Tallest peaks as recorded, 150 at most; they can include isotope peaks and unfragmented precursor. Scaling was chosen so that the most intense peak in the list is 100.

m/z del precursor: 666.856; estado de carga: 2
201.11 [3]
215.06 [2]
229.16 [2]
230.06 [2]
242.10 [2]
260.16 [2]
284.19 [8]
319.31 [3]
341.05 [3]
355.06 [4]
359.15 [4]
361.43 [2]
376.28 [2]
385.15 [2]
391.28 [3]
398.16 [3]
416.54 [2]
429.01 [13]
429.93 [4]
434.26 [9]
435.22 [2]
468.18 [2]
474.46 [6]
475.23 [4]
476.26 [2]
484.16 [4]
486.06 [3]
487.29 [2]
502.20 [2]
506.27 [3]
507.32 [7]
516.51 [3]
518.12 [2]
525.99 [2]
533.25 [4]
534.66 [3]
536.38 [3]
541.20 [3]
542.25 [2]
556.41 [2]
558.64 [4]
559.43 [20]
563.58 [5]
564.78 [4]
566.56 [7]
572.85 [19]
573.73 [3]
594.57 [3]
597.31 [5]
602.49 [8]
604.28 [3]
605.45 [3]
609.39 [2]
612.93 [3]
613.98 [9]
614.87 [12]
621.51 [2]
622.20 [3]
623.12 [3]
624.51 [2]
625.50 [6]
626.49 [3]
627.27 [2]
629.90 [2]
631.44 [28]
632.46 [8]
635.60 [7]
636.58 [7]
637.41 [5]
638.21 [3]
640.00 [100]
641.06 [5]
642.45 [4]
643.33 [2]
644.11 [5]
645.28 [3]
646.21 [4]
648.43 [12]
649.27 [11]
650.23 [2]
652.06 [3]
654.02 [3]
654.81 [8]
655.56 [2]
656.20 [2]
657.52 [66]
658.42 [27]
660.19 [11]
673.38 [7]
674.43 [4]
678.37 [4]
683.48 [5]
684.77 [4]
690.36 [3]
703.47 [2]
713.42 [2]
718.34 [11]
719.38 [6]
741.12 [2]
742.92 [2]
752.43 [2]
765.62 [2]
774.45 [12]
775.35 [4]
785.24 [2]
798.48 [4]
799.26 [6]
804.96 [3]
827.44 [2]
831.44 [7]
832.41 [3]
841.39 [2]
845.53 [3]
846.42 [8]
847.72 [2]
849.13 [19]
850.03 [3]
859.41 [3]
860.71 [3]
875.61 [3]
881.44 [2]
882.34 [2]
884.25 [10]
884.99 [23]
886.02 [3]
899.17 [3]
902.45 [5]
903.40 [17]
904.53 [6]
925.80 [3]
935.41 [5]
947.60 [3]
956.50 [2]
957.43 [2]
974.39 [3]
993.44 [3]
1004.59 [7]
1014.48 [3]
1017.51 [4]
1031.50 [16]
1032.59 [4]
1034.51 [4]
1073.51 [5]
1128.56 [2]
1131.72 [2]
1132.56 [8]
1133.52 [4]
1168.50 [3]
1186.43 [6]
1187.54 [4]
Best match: TSIQETAQDVLK
Probability correct: 99%
Mods: none; Calculated mass: 1331.6933 Da; Cleavages seen: 8 of 11; Protein's organism: Eubacterium limosum; Precursor neutral mass: 1331.697 Da
Interpreted peaks: y2 260.16 | b3-H2O 284.19 | y3 359.15 | b5-H2O 541.20 | b5 559.43 | y10(2+) 572.85 | p-H2O(2+) 657.52 | b6 660.19 | y6 673.38 | y6 iso1 674.43 | y7 774.45 | y7 iso1 775.35 | b8-H2O 841.39 | b8 859.41 | y8 903.40 | y8 iso1 904.53 | b9-NH3 957.43 | b9 974.39 | y9 1031.50 | y9 iso1 1032.59 | b10 1073.51 | b11-H2O 1168.50

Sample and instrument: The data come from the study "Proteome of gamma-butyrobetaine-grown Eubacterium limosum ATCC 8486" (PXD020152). Sample origin: Eubacterium limosum. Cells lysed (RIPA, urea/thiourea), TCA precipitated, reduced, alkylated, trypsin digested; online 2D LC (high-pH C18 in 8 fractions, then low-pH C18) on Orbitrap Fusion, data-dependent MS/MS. Conditions of this sample: strain: ATCC 8486; genome: CP019962.1; material: cells; treatment: gamma-butyrobetaine as growth substrate; dose: 50 mM; medium: defined anaerobic low salt medium. Protease for the digest: trypsin. The measurements were made on Orbitrap Fusion. Fragment tolerance: 0.5 m/z.